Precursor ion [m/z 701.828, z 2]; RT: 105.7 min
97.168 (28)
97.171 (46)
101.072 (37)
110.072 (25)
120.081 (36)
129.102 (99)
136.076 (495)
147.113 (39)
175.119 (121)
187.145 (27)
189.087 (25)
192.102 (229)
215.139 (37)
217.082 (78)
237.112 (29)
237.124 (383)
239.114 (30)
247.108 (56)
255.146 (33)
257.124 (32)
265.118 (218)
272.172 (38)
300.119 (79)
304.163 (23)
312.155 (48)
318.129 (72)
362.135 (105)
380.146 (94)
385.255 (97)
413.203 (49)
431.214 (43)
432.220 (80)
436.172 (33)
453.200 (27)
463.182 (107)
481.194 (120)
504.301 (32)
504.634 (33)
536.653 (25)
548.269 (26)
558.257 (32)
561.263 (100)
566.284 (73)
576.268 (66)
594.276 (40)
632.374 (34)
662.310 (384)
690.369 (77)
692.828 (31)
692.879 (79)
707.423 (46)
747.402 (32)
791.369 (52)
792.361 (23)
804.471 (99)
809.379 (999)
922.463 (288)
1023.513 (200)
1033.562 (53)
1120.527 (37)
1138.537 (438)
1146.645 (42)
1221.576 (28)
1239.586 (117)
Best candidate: YTDTLFTEQER
ID confidence: 0.99
Modified residues: none
Elemental formula: C61H91N15O23
Calculated mass: 1401.6412 Da
Matched intensity: 77%
Cleavages seen: 10 of 10
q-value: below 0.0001
Measured neutral mass: 1401.641 Da
Matched peaks:
97.168 (28) = unknown
97.171 (46) = unknown
101.072 (37) = imm Q
110.072 (25) = unknown
120.081 (36) = imm F
129.102 (99) = unknown
136.076 (495) = imm Y
147.113 (39) = unknown
175.119 (121) = y1
187.145 (27) = int(TL-CO)
189.087 (25) = int(TD-CO)
192.102 (229) = unknown
215.139 (37) = int(TL)
217.082 (78) = int(TD)
237.112 (29) = unknown
237.124 (383) = a2
239.114 (30) = unknown
247.108 (56) = b2-H2O
255.146 (33) = unknown
257.124 (32) = unknown
265.118 (218) = b2
272.172 (38) = unknown
300.119 (79) = int(TDT-H2O)
304.163 (23) = y2
312.155 (48) = unknown
318.129 (72) = int(TDT)
362.135 (105) = b3-H2O
380.146 (94) = b3
385.255 (97) = unknown
413.203 (49) = unknown
431.214 (43) = int(TDTL)
432.220 (80) = y3
436.172 (33) = unknown
453.200 (27) = a4
463.182 (107) = b4-H2O
481.194 (120) = b4
504.301 (32) = unknown
504.634 (33) = unknown
536.653 (25) = unknown
548.269 (26) = unknown
558.257 (32) = unknown
561.263 (100) = y4
566.284 (73) = a5
576.268 (66) = b5-H2O
594.276 (40) = b5
632.374 (34) = unknown
662.310 (384) = y5
690.369 (77) = unknown
692.828 (31) = p-H2O^2+
692.879 (79) = unknown
707.423 (46) = unknown
747.402 (32) = unknown
791.369 (52) = y6-H2O
792.361 (23) = unknown
804.471 (99) = unknown
809.379 (999) = y6
922.463 (288) = y7
1023.513 (200) = y8
1033.562 (53) = unknown
1120.527 (37) = y9-H2O
1138.537 (438) = y9
1146.645 (42) = unknown
1221.576 (28) = y10-H2O
1239.586 (117) = y10

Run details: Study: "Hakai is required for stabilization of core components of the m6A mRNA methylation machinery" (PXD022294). Sample organism: Drosophila melanogaster. Recorded for this sample: strain: S2R+; material: cells; genotype: control knockdown (lacZ dsRNA). The sample was digested using trypsin. Instrument: Q Exactive Plus, HCD.